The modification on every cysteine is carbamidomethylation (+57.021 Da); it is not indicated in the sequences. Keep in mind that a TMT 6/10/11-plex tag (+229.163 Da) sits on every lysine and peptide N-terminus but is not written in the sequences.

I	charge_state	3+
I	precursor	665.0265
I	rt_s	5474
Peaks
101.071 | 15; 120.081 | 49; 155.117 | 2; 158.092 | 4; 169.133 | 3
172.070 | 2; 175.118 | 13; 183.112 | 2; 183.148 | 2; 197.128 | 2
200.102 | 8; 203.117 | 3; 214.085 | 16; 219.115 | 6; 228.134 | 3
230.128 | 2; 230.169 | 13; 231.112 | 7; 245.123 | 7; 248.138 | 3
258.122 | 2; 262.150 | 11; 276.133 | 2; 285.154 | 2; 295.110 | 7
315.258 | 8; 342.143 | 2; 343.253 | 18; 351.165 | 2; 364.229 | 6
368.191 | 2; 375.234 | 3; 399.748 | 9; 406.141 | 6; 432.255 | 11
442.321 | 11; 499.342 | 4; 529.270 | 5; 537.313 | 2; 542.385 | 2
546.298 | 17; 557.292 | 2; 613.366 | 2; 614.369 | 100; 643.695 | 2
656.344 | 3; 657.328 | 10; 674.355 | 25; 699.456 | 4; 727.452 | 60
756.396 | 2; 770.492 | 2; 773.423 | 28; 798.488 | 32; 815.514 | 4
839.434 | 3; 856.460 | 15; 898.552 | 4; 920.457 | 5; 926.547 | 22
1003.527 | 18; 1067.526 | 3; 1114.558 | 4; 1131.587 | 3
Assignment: IVGDLAQFM[+15.9949]VQNGLSR
Est. probability: 99%
Mass error: -4.4 ppm
Matched intensity: 85%
Bonds covered: 15 of 15
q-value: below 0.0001
Neutral mass: 1992.058 Da
Residues the ladder does not order: none
Annotated peaks: 175.12 y1; 262.15 y2; 375.23 y3; 432.26 y4; 546.30 y5; 674.36 y6; 773.42 y7; 920.46 y8; 1067.53 y9; 343.25 b1; 442.32 b2; 499.34 b3; 614.37 b4; 727.45 b5; 798.49 b6; 926.55 b7; 158.09 y1-17; 245.12 y2-17; 529.27 y5-17; 656.34 y6-18; 657.33 y6-17; 756.40 y7-17; 856.46 y8-64; 1003.53 y9-64; 1131.59 y10-64; 315.26 a1; 699.46 a5; 770.49 a6; 898.55 a7; 643.70 p-64^3; 172.07 NG internal; 200.10 AQ internal; 228.13 VQ internal; 248.14 QF-28 internal; 276.13 QF internal; 285.15 NGL internal; 295.11 FM[+15.9949] internal; 101.07 immonium Q; 120.08 immonium F; 230.17 tag ion

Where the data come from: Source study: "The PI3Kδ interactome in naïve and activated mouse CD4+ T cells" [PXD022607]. The sample analysed here came from Mus musculus. Proteins were proteolysed with trypsin. The peptide ions were fragmented by HCD; the mass spectrometer was Q Exactive Plus.